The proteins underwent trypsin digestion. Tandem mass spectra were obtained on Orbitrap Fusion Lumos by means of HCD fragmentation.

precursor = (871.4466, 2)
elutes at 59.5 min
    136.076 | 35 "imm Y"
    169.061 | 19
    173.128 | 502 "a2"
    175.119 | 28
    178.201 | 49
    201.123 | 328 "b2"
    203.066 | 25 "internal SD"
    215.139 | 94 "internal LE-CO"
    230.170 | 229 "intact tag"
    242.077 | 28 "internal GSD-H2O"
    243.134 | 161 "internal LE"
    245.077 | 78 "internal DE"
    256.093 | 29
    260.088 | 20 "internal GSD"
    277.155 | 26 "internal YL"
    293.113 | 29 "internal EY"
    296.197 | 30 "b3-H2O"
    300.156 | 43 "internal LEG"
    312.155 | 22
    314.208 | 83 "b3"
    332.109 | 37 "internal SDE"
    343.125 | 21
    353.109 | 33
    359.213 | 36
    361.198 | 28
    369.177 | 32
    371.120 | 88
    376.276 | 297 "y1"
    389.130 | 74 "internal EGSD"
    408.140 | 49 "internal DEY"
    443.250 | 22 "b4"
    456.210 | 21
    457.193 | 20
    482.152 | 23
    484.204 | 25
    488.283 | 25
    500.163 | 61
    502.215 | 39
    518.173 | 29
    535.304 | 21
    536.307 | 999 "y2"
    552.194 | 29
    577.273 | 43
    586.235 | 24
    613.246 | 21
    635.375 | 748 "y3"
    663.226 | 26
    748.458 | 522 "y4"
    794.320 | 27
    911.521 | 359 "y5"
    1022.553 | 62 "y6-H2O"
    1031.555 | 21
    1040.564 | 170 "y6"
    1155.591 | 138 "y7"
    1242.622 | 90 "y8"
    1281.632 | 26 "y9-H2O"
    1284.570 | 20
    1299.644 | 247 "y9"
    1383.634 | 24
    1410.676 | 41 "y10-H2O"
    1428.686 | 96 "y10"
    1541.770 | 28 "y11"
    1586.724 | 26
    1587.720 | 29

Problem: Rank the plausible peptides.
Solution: SILEGSDEYLVC(cam)K(tmt)
How sure: 99%

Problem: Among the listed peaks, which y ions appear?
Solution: y1, y2, y3, y4, y5, y6, y7, y8, y9, y10 and y11.

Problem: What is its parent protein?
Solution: Immunoglobulin heavy constant mu (Ighm, P01872), residues 77 to 89; it is shared, with other genes numbering 1.

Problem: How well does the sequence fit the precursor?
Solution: The calculated m/z comes out at 871.4476, for an error of -1.2 ppm.